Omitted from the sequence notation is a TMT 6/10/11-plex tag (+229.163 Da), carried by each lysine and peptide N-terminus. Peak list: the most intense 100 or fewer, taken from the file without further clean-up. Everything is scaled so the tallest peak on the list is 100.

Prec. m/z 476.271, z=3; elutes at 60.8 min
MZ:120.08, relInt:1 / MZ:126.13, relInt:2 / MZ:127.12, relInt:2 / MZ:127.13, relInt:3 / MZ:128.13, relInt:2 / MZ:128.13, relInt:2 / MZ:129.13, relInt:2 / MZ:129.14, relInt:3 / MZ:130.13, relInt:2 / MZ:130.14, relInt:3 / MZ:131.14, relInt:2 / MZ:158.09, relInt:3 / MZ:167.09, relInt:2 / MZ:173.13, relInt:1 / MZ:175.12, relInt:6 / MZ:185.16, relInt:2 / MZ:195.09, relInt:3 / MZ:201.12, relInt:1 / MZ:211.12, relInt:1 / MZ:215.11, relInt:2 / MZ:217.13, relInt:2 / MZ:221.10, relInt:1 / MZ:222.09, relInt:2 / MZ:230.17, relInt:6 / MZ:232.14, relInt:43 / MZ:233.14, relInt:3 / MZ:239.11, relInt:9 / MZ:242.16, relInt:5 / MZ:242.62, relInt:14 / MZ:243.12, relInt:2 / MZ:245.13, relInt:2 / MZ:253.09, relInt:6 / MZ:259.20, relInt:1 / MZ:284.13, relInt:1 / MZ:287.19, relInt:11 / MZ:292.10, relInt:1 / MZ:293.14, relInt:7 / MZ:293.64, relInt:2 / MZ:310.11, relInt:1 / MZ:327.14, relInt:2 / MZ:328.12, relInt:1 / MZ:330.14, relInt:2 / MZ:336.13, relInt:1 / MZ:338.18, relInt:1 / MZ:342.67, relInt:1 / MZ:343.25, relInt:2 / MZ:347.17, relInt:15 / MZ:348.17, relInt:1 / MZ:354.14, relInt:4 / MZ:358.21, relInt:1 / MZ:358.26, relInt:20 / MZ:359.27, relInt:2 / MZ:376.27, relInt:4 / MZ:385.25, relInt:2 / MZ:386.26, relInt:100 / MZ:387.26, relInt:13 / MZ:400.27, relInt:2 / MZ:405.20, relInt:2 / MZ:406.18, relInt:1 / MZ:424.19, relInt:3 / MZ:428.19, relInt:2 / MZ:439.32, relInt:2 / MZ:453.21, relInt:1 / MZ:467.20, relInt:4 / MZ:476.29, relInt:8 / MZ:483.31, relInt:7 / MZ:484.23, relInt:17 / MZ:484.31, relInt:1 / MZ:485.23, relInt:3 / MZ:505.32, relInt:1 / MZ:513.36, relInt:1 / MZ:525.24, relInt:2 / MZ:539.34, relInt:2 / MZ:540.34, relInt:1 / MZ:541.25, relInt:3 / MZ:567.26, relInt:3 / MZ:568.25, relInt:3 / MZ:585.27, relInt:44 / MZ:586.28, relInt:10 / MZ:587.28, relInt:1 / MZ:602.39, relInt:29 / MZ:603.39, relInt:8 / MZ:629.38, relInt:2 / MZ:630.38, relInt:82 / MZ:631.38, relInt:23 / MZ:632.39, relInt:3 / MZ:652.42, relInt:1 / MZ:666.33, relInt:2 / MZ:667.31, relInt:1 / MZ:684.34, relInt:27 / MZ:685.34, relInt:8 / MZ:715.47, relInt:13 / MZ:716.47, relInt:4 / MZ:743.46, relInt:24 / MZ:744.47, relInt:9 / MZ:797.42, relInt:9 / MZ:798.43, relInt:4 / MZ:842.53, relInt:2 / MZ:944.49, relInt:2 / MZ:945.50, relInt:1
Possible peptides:
#1 GVPFLVTHDGR, 0.99
Modifications: only the fixed ones | Calculated monoisotopic mass: 1425.7931 Da | Intensity explained: 92% | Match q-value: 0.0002 | Species: Drosophila melanogaster | Observed mass: 1425.791 Da
Ions assigned: 120.08 imm F, 126.13 reporter, 127.12 reporter, 127.13 reporter, 128.13 reporter, 128.13 reporter, 129.13 reporter, 129.14 reporter, 130.13 reporter, 130.14 reporter, 131.14 reporter, 158.09 y1-NH3, 173.13 int(VT-CO), 175.12 y1, 201.12 int(VT), 211.12 int(TH-CO), 215.11 y2-NH3, 217.13 int(PF-CO), 221.10 int(TH-H2O), 230.17 whole tag, 232.14 y2, 233.14 y2 isotope, 239.11 int(TH), 242.62 y4 2+, 243.12 y4 2+ isotope, 245.13 int(PF), 253.09 int(HD), 259.20 a1, 284.13 y5-H2O 2+, 287.19 b1, 293.14 y5 2+, 293.64 y5 2+ isotope, 310.11 int(HDG), 330.14 y3-NH3, 336.13 int(THD-H2O), 338.18 int(VTH), 342.67 y6 2+, 347.17 y3, 348.17 y3 isotope, 354.14 int(THD), 358.21 int(PFL), 358.26 a2, 359.27 a2 isotope, 386.26 b2, 387.26 b2 isotope, 453.21 int(VTHD), 467.20 y4-NH3, 483.31 b3, 484.23 y4, 484.31 b3 isotope, 485.23 y4 isotope, 567.26 y5-H2O, 568.25 y5-NH3, 585.27 y5, 586.28 y5 isotope, 587.28 y5 2nd isotope, 602.39 a4, 603.39 a4 isotope, 630.38 b4, 631.38 b4 isotope, 632.39 b4 2nd isotope, 666.33 y6-H2O, 667.31 y6-NH3, 684.34 y6, 685.34 y6 isotope, 715.47 a5, 716.47 a5 isotope, 743.46 b5, 744.47 b5 isotope, 797.42 y7, 798.43 y7 isotope, 842.53 b6, 944.49 y8, 945.50 y8 isotope

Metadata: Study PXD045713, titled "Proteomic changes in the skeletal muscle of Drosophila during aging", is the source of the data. The sample originates from Drosophila melanogaster. Recorded for this sample: run type: fraction series; strain: w1118; material: thorax (skeletal muscle), male; mixed conditions: age 1 week and 8 weeks; fraction: 5. The peptides result from digestion with trypsin. Acquired on Orbitrap Fusion with HCD.